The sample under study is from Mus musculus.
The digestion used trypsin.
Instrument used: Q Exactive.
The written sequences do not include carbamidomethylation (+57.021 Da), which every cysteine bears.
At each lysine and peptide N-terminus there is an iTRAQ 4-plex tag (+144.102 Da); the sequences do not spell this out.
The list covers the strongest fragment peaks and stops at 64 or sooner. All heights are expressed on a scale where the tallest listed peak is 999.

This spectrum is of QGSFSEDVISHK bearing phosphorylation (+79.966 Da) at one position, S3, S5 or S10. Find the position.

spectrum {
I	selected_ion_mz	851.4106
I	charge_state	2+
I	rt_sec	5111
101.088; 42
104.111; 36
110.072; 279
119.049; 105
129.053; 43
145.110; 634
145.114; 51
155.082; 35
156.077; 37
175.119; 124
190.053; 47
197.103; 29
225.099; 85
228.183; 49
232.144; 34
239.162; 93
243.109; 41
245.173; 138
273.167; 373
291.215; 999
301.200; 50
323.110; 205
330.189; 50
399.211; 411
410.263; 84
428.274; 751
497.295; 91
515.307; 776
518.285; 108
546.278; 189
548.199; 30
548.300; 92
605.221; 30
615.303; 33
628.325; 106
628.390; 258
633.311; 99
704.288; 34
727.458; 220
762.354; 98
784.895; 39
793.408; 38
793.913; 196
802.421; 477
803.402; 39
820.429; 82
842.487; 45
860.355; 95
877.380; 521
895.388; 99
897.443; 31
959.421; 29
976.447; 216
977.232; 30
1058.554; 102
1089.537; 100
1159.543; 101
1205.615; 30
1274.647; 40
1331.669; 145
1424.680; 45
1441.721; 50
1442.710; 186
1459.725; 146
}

The site is S3, and the peptide is written QGS(+79.97)FSEDVISHK. y_8 at 1058.554 and y_9 at 1205.615 can be explained by S3 but not by S5. ion(s): y_3 at 515.307, y_4 at 628.390 and y_5 at 727.458 | fits: S3 | does not fit: S10.

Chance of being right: 0.99
Peak annotations: 291.22 (y_1), 428.27 (y_2), 515.31 (y_3), 628.39 (y_4), 727.46 (y_5), 842.49 (y_6), 1058.55 (y_8), 1205.62 (y_9), 273.17 (b_1), 330.19 (b_2), 410.26 (y_2-H2O), 497.30 (y_3-H2O), 1274.65 (y_10-H3PO4), 1331.67 (y_11-H3PO4), 399.21 (b_3-H3PO4), 546.28 (b_4-H3PO4), 633.31 (b_5-H3PO4), 762.35 (b_6-H3PO4), 877.38 (b_7-H3PO4), 976.45 (b_8-H3PO4), 1089.54 (b_9-H3PO4), 245.17 (a_1), 802.42 (precursor-H3PO4++), 197.10 (internal SH-CO), 225.10 (internal SH), 110.07 (H immonium), 145.11 (intact tag)